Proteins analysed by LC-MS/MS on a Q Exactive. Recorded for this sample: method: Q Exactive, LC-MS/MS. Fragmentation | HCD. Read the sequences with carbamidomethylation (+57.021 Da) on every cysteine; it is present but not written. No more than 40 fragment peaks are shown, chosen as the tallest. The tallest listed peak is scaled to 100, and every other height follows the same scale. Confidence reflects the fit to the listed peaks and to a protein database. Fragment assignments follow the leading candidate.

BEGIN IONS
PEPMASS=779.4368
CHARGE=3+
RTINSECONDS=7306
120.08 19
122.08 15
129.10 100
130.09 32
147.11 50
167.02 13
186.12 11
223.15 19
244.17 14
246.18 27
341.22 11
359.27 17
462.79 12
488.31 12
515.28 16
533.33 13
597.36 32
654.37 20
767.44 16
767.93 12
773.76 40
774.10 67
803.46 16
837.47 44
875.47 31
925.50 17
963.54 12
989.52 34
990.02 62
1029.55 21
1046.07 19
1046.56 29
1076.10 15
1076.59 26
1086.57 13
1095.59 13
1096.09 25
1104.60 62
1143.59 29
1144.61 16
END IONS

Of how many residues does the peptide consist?
Its length is 22 residues.

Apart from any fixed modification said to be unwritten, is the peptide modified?
No, none.

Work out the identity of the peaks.
y1 +K (147.11), y2 +V (246.18), y3 +L (359.27), y4 +E (488.31), y7 +SEV (803.46), y9 +PE (1029.55), y9(2+) (515.28), y10 +G (1086.57), y11 +G (1143.59), y20(2+) (1076.10), y21(2+) +G (1104.60), b2 +KG (186.12), b10(2+) (533.33), b11(2+) +Q (597.36), b13(2+) +GG (654.37), b15(2+) +PE (767.44), b17(2+) +SE (875.47), b19(2+) +VE (989.52), b20(2+) +L (1046.07), b21(2+) +V (1095.59), y1-H2O (129.10), y1-NH3 (130.09), y21-NH3(2+) (1096.09), precursor-NH3(3+) (773.76), precursor-NH3(3+)+i (774.10), b19(2+)+i (990.02), b20(2+)+i (1046.56), y20(2+)+i (1076.59)

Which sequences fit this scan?
KGPEIRTGILQGGPESEVELVK [very strong, 99%]

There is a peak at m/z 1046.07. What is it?
m/z 1046.07 is b20(2+): the first 20 residues (KGPEIRTGILQGGPESEVEL), charge 2+.

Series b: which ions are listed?
b2, b10, b11, b13, b15, b17, b19, b20 and b21.

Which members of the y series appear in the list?
y1, y2, y3, y4, y7, y9, y10, y11, y20 and y21.